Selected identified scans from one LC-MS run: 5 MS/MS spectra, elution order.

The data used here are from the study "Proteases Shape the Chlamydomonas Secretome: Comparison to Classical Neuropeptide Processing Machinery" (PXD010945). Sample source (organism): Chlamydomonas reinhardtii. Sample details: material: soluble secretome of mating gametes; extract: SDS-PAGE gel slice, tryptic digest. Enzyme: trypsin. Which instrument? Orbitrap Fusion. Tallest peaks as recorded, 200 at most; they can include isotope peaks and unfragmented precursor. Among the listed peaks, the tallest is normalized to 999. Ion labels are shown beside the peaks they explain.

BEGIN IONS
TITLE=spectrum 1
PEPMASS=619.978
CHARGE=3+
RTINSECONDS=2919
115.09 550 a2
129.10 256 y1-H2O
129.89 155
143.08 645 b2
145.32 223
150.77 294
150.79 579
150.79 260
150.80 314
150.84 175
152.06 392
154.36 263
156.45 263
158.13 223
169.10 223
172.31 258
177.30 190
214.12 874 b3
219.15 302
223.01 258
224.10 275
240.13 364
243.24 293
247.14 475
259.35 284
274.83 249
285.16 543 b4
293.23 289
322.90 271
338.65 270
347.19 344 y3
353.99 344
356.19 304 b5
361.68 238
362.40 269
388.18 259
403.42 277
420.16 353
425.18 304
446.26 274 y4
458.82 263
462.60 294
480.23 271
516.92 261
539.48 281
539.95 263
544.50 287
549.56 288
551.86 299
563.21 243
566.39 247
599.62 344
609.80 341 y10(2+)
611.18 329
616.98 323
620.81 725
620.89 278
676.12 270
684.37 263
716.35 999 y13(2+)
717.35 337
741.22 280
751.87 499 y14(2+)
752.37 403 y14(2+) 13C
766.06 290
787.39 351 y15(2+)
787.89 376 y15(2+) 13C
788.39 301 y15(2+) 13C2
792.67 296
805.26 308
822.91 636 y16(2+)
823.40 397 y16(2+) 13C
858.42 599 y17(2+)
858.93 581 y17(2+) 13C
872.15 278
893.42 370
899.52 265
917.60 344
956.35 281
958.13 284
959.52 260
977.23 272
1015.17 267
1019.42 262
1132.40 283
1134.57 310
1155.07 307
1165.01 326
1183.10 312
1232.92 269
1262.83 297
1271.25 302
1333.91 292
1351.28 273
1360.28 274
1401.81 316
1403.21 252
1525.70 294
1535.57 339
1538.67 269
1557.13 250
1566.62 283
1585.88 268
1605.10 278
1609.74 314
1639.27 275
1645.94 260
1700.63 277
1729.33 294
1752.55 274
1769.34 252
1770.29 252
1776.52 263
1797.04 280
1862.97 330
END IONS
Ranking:
1. AAAAAAAAAEKEQEEVAEK - 90%
Modifications: none
Intensity explained: 25%
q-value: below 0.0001

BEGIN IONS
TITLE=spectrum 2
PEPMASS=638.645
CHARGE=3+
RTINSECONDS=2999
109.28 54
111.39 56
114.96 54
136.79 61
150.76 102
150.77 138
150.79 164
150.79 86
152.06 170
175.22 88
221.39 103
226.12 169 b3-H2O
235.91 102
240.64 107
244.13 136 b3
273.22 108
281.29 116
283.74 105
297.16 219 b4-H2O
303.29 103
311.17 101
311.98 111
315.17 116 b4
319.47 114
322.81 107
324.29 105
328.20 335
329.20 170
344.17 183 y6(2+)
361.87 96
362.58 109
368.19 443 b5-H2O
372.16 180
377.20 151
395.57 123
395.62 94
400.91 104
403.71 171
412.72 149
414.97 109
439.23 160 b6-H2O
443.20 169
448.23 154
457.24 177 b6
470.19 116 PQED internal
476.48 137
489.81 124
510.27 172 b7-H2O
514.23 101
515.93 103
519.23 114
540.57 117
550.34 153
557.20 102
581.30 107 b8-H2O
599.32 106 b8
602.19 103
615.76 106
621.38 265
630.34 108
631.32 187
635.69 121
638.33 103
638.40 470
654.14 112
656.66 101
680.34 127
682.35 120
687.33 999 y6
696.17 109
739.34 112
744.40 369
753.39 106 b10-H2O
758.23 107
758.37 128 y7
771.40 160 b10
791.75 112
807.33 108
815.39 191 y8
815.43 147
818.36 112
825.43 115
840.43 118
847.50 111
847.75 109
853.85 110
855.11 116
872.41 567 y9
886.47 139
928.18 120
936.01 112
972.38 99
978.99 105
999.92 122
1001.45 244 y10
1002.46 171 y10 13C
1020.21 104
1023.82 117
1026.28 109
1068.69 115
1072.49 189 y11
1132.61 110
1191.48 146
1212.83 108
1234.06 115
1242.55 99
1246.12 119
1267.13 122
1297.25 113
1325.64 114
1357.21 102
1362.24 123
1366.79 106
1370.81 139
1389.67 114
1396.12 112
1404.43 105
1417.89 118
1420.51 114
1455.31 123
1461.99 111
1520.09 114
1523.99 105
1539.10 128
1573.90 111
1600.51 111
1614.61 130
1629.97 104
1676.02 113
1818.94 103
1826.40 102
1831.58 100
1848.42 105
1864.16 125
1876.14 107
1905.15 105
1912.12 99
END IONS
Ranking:
1. AATAAAAAATAAEGGAPQEDAK - 99%
Modifications: none
Intensity explained: 25%
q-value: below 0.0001
Likely also present: ELM(+15.99)AAIEAGQAR/2 at m/z 638.32, with y6 631.32, y7 744.40, y8 815.43, y9 886.47

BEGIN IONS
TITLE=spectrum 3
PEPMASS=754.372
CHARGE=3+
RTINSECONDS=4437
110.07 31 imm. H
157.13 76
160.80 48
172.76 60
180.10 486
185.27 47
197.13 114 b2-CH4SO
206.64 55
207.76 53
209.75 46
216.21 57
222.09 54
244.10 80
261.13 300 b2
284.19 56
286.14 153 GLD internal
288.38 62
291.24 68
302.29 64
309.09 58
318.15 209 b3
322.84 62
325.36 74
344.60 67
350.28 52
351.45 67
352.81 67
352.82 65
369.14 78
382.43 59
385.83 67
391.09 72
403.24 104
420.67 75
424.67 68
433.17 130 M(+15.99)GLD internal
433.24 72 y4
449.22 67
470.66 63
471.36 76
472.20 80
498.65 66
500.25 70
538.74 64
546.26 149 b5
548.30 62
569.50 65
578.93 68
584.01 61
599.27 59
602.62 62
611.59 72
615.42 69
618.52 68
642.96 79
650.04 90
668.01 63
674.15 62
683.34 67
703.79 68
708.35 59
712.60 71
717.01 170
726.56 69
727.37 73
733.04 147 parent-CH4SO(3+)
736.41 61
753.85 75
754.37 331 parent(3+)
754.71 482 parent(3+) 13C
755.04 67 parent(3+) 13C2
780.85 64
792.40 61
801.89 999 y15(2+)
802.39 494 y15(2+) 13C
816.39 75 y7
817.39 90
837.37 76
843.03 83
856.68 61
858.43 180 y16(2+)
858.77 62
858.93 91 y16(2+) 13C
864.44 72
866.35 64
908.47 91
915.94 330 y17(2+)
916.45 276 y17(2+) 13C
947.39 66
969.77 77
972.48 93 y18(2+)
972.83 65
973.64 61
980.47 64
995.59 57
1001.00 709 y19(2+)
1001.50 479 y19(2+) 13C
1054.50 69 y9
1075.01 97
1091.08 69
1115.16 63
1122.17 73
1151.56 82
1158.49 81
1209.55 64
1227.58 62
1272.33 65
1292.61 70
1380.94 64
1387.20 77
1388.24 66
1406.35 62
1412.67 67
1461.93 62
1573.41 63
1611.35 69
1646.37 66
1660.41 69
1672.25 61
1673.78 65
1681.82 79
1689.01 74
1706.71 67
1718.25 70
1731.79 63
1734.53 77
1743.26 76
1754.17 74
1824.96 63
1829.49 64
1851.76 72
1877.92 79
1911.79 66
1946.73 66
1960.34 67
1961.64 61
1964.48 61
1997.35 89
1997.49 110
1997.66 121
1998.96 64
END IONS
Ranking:
1. IM(+15.99)GLDLPSGGHLTHGYYTQGK - 90%
Modifications: oxidation on M2
Intensity explained: 41%
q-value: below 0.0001

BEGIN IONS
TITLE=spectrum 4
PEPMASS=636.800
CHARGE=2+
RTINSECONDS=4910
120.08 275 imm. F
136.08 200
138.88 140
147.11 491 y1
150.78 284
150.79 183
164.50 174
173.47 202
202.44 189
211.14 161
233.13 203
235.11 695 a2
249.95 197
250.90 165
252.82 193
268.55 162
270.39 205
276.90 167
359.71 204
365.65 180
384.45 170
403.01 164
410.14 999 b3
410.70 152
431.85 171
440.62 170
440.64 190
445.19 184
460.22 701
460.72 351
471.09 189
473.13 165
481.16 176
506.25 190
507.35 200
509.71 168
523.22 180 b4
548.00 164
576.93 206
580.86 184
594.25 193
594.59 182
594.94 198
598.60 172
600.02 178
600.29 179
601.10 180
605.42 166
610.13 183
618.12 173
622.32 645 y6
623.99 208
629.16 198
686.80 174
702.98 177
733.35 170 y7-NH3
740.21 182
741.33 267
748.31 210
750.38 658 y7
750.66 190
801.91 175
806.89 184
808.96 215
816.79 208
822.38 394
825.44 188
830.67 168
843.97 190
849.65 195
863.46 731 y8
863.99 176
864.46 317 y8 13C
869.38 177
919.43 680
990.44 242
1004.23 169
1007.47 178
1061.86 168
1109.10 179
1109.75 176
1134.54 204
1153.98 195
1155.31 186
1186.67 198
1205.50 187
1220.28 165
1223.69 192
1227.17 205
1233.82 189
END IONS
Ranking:
1. DFM(+15.99)IQGGDFVK - 90%
Modifications: oxidation on M3
Intensity explained: 24%
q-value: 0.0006

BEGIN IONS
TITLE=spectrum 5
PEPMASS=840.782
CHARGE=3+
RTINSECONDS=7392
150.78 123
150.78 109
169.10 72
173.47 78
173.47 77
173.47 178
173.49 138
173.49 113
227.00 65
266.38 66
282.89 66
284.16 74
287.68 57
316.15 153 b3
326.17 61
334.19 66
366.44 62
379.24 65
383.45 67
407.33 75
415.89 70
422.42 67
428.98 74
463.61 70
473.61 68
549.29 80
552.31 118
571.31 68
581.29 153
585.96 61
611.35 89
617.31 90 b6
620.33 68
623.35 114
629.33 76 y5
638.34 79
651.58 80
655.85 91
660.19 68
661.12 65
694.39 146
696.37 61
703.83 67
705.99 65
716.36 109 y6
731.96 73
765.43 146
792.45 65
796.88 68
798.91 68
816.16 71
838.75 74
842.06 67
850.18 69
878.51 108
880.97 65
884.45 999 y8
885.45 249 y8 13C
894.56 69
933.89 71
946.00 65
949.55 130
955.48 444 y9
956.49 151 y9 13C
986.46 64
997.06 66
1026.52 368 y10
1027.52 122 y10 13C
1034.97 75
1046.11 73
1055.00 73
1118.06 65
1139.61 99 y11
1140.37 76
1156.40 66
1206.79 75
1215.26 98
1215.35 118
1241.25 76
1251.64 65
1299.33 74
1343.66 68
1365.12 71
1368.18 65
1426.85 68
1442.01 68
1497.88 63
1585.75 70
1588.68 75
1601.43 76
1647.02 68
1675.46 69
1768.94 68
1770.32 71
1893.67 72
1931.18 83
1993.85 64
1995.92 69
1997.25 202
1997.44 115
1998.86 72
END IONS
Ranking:
1. SDLSTLPAVAAAAAAALAAPASPEEVR - 90%
Modifications: none
Intensity explained: 28%
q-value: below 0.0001